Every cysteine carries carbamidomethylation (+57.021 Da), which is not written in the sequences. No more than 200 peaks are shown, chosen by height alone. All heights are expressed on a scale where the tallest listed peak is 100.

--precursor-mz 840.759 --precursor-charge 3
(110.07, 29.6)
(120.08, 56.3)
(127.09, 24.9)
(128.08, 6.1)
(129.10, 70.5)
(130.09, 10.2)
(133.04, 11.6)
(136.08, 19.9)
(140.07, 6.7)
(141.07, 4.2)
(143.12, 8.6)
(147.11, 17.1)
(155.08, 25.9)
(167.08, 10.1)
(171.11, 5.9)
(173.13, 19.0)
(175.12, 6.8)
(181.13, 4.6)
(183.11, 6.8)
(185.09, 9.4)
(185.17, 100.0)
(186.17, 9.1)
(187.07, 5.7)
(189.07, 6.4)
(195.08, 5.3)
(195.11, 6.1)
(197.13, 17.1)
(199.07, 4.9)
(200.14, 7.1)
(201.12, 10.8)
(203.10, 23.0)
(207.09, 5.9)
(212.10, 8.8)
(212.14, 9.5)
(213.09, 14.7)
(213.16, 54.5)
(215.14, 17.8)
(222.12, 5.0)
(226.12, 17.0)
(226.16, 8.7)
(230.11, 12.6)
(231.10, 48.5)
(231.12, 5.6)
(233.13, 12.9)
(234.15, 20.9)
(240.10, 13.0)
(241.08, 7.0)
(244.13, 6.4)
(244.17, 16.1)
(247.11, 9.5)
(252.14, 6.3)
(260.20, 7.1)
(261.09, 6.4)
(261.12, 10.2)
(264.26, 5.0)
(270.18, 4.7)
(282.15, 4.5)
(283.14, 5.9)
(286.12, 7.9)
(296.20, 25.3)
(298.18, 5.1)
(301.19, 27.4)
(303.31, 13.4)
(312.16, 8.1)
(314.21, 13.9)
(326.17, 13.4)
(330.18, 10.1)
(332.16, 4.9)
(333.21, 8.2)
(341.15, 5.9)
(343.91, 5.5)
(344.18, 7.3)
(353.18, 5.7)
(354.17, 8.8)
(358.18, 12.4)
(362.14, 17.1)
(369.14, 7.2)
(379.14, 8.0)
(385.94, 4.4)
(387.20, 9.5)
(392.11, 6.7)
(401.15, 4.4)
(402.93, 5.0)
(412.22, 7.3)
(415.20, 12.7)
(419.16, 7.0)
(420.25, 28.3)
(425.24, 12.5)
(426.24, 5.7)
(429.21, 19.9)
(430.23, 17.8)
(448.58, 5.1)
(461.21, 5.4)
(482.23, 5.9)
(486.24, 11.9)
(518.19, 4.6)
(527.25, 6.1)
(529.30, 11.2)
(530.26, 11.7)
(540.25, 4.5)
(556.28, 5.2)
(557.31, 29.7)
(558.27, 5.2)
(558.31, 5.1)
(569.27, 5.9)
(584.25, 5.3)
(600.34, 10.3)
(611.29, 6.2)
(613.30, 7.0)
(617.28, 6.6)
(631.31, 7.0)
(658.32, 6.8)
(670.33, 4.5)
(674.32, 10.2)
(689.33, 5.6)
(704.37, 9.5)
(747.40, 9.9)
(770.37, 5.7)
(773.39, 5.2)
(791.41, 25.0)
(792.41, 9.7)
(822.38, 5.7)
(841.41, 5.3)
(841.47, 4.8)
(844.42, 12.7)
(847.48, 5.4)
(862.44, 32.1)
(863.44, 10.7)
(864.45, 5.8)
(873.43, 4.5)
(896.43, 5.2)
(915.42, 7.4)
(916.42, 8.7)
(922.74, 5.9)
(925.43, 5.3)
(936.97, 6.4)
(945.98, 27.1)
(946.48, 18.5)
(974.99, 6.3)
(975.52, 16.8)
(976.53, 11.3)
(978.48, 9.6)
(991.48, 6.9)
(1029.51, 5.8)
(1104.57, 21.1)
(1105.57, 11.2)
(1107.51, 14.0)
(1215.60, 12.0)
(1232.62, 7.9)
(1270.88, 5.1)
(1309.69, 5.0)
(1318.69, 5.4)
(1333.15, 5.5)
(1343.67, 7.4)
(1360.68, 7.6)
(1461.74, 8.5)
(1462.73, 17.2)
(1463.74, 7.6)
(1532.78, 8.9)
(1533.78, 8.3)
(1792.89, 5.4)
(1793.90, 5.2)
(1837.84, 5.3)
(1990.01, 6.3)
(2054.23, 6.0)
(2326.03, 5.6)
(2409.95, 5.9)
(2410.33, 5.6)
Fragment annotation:
110.07 immonium H
120.08 immonium F
127.09 GP-28 internal
129.10 y1-18
130.09 y1-17
136.08 immonium Y
147.11 y1
155.08 GP internal
185.17 a2
186.17 a2 iso1
189.07 MG internal
195.11 PP internal
197.13 LT-18 internal
203.10 TE-28 internal
212.10 TQ-18 internal
213.09 TE-18 internal
213.16 b2
215.14 LT internal
230.11 TQ internal
231.10 TE internal
233.13 PY-28 internal
234.15 y2
252.14 GPP internal
261.09 EM internal
261.12 PY internal
286.12 MGP internal
296.20 b3-18
314.21 b3
332.16 PYA internal
333.21 y3
344.18 y6-17(2+)
358.18 PPY internal
362.14 TEM internal
387.20 y7-18(2+)
415.20 GPPY internal
419.16 TEMG internal
420.25 y4
425.24 b4-18
426.24 b4-18 iso1
429.21 PPYA internal
530.26 PPYAT internal
556.28 b5-18
557.31 y5
558.31 y5 iso1
613.30 b6-18
631.31 b6
658.32 PPYATQ internal
689.33 PYATQQ internal
704.37 y6
791.41 y7
792.41 y7 iso1
862.44 y8
863.44 y8 iso1
864.45 y8 iso2
936.97 y17-17(2+)
975.52 y9
976.53 y9 iso1
1104.57 y10
1105.57 y10 iso1
1215.60 y11-17
1232.62 y11
1343.67 y12-17
1360.68 y12
1461.74 y13
1532.78 y14
1533.78 y14 iso1
1792.89 y16
1793.90 y16 iso1
Possible identities: {"VLTEMGPPYATQQELASFHSVSK": "high"}
PTMs: none | Formula: C112H174N28O36S | Monoisotopic mass: 2519.2366 Da | Matched intensity: 59% | Protein match: Alanine aminotransferase 1 (Gpt, Q8QZR5) | Protein positions: 292-314 | Neutral mass: 2519.255 Da | Residues whose order the peaks leave open: V1-L2, E4-G6, P8-Y9

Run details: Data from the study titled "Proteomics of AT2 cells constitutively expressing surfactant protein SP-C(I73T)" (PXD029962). Sample organism: Mus musculus. Experimental condition: strain: C57BL/6J; material: isolated lung alveolar type 2 cells; genotype: Sftpc I73T knock-in with Emc3 deletion in AT2 cells (I73T/CreERT;Emc3 flox/flox). Digestion protease: trypsin. How were the spectra acquired? On Q Exactive HF, using HCD.